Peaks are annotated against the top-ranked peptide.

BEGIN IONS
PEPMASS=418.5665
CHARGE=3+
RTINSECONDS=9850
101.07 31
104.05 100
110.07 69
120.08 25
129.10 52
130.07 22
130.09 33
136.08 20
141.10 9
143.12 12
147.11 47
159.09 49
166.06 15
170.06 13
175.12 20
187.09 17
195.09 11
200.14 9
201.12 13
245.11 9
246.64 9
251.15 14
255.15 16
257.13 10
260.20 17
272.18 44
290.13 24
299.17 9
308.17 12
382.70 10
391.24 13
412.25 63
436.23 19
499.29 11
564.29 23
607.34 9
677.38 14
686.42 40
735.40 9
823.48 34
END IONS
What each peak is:
147.11 → y1
260.20 → y2
686.42 → y6
823.48 → y7
412.25 → y7++
129.10 → y1-H2O
130.09 → y1-NH3
499.29 → y4-NH3
290.13 → a2
195.09 → HG internal
251.15 → IH internal
257.13 → QQ internal
299.17 → GLQ internal
308.17 → IHG internal
436.23 → HGLQ internal
101.07 → imm Q
104.05 → imm M
110.07 → imm H
159.09 → imm W
Possible peptides: {"MWIHGLQQLK": "90%"}
Calculated monoisotopic mass: 1252.6750 Da
Matched intensity: 66%
Bond coverage: 4 of 9
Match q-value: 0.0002

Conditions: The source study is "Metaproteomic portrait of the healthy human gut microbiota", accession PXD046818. Protease: trypsin. How were the spectra acquired? On orbitrap, using HCD.